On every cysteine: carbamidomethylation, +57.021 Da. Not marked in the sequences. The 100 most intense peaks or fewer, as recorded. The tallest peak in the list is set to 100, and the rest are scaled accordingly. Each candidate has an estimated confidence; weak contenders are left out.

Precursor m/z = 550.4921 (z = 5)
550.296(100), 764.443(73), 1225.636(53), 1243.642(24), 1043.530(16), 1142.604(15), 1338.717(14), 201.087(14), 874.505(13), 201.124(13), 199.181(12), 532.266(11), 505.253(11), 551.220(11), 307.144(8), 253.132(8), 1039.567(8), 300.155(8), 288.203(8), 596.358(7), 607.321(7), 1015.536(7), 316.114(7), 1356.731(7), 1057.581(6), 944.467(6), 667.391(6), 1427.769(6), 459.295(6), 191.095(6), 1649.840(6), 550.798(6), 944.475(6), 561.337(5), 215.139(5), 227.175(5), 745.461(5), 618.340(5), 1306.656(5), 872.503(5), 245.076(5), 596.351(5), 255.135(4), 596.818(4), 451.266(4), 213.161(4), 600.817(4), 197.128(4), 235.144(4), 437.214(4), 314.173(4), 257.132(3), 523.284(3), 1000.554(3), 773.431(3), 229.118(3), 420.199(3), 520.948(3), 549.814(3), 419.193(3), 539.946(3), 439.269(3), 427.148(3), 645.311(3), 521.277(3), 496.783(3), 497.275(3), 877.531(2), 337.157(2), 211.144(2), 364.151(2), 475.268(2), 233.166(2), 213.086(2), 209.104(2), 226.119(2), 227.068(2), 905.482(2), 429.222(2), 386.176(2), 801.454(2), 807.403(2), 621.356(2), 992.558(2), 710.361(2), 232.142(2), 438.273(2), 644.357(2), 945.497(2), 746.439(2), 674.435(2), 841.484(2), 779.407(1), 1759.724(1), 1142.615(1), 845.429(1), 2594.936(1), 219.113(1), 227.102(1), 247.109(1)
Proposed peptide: DALAEVAHHVVTLAEAEDLPAHGAALK [firm]
Error: -0.0 ppm
Share of listed intensity explained: 49%
Backbone bonds with an ion: 15 of 26
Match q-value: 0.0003
Protein match: Histidinol dehydrogenase (hisD, A0ABY3Z8B6)
Species: Streptomyces rimosus
Neutral mass: 2747.424 Da
Interpreted peaks:
459.30,y5
596.35,y6
667.39,y7
764.44,y8
877.53,y9
439.27,y9++
992.56,y10
496.78,y10++
596.82,y12++
300.16,b3
807.40,b8
944.47,b9
1043.53,b10
1142.60,b11
1243.64,b12
1356.73,b13
1427.77,b14
1225.64,b12-H2O
1338.72,b13-H2O
779.41,a8
1015.54,a10
197.13,int TL-H2O
201.09,int AE
201.12,int VT
209.10,int AH
211.14,int LP
215.14,int TL
227.07,int ED-H2O
229.12,int EV
245.08,int ED
314.17,int LAE
316.11,int AED
437.21,int EVAH
505.25,int PAHGAA

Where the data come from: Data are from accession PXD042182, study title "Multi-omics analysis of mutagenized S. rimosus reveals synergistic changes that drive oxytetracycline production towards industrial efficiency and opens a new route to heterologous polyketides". The origin of the sample is Streptomyces rimosus subsp. rimosus. Conditions of this sample: material: cells. Peptides were generated by digestion with trypsin. Acquired on Q Exactive HF. Processing: isotope clusters collapsed and converted to charge 1; other peaks left as measured.